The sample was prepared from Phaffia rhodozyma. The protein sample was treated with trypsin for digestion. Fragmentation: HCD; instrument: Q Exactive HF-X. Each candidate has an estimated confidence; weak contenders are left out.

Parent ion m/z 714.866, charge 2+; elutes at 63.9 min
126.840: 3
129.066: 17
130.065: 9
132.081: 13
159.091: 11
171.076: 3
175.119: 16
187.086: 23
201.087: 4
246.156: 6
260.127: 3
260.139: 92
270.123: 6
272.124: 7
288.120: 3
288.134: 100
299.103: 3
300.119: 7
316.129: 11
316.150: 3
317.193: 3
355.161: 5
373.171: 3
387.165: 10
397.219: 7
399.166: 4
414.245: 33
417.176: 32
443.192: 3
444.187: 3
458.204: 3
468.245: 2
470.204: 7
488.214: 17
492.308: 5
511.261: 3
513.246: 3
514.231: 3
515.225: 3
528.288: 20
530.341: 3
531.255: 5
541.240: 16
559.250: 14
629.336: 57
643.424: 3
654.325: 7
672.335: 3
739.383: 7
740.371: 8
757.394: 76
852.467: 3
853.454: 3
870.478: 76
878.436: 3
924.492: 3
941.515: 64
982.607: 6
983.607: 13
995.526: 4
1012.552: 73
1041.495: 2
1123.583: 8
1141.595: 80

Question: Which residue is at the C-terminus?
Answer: Arginine, R.

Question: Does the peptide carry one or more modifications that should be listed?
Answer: None to report.

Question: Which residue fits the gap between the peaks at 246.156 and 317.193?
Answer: The residue mass of alanine (A) is 71.037, which matches the gap of 71.037.

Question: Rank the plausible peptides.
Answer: TWEAALQTNPAAR (very strong)

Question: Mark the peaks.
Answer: 288.13 b2, 260.14 a2, 1141.60 y11, 870.48 y8, 757.39 y7, 1012.55 y10, 941.52 y9, 629.34 y6, 414.25 y4, 417.18 b3, 528.29 y5, 488.21 b4, 175.12 y1, 541.24 b5-H2O, 559.25 b5, 159.09 imm(W), 316.13 internal WE, 387.17 internal WEA, 1123.58 y11-H2O, 740.37 y7-NH3, 470.20 b4-H2O, 739.38 y7-H2O, 654.33 b6-H2O, 272.12 internal EAA, 397.22 y4-NH3, 246.16 y2, 270.12 b2-H2O, 531.26 a5, 995.53 y10-NH3, 201.09 internal EA, 399.17 b3-H2O, 672.34 b6, 511.26 y5-NH3, 924.49 y9-NH3, 853.45 y8-NH3, 317.19 y3, 852.47 y8-H2O, 458.20 internal WEAA

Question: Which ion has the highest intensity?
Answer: For m/z 288.134, the assignment is b2: the first 2 residues (TW), charge 1+.

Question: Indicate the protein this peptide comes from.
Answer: Manganese superoxide dismutase (A0A0F7SM69), residues 231 to 243.